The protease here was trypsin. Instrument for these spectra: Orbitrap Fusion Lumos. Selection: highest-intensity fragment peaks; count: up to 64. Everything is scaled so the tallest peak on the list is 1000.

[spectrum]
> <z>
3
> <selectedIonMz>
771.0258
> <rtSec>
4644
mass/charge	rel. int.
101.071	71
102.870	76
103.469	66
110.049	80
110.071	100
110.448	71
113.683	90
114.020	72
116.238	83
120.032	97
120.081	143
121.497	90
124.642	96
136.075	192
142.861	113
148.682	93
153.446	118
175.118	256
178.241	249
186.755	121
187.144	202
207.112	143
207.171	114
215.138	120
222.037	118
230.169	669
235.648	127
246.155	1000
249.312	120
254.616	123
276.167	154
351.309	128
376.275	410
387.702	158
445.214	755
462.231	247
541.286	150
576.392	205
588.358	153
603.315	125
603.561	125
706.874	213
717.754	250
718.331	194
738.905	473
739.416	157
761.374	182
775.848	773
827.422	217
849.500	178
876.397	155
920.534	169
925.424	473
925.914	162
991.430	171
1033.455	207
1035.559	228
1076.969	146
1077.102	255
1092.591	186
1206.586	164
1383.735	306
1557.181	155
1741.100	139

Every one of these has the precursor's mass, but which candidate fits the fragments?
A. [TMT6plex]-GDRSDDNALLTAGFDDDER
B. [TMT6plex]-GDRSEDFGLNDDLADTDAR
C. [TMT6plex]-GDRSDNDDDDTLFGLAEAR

Selected: B, [TMT6plex]-GDRSEDFGLNDDLADTDAR. b and y ions matched: 1 for A, 13 for B and 3 for C.

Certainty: 99%
Peak identities:
175.118: y1
246.155: y2
462.231: y4
761.374: y7
876.397: y8
991.430: y9
387.702: b5^2
445.214: b6^2
1206.586: b9
718.331: b11^2
775.848: b12^2
925.424: b15^2
1033.455: b17^2
541.286: b3-17
120.081: F immonium
230.169: tag ion